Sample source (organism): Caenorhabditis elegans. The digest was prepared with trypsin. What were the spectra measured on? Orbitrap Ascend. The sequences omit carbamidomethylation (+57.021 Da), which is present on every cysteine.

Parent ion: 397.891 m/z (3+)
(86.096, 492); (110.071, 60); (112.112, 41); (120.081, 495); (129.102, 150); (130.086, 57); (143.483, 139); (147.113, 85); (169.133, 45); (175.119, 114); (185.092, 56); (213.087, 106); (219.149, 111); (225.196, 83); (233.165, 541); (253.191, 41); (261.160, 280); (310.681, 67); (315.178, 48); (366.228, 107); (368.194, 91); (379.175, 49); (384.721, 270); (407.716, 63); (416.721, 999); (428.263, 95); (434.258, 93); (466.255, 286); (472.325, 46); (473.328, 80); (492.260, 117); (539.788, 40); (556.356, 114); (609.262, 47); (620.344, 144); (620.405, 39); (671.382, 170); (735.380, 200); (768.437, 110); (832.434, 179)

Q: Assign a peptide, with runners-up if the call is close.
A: LFVPN[Deamidated]KLM[Oxidation]GR (high)

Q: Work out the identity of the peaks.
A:
- 416.721: y7^2
- 233.165: a2
- 120.081: immonium F
- 86.096: immonium L/I
- 466.255: y8^2
- 261.160: b2
- 384.721: y7-CH4SO^2
- 735.380: y6
- 832.434: y7
- 671.382: y6-CH4SO
- 492.260: y4
- 175.119: y1
- 556.356: y5-CH4SO
- 768.437: y7-CH4SO
- 213.087: int. PN[Deamidated]
- 428.263: y4-CH4SO
- 434.258: y8-CH4SO^2
- 368.194: y6^2
- 310.681: y5^2
- 185.092: int. PN[Deamidated]-CO
- 379.175: y3
- 315.178: y3-CH4SO
- 539.788: y9^2